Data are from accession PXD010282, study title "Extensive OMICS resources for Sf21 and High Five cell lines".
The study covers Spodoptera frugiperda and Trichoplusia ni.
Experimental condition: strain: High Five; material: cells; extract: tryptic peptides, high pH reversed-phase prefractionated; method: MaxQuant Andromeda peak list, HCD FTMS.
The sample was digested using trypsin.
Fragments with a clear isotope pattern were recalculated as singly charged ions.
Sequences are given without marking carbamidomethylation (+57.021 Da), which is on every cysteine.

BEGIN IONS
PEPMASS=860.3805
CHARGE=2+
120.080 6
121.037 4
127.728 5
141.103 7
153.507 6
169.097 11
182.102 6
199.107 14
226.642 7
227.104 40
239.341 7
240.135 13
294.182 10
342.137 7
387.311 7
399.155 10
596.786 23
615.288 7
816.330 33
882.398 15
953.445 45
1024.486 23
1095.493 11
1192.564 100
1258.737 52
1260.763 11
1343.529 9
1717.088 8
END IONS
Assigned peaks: [(294.182, "y2 +FK"), (882.398, "y8"), (953.445, "y9 +A"), (1024.486, "y10 +A"), (1095.493, "y11 +A"), (1192.564, "y12 +P"), (596.786, "y12++"), (399.155, "b4"), (141.103, "int PA-CO"), (169.097, "int PA"), (199.107, "int PE-CO"), (227.104, "int PE"), (240.135, "int PAA"), (120.080, "immonium F")]
Candidates, best first:
1) DADPEPAAAGGMDIDFK, probability 90%
Mass error: +0.4 ppm; Share of listed intensity explained: 66%; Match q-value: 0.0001; Organism: Trichoplusia ni; Neutral mass: 1718.746 Da; Order not shown by the fragments: D1-P4, G10-D15, F16-K17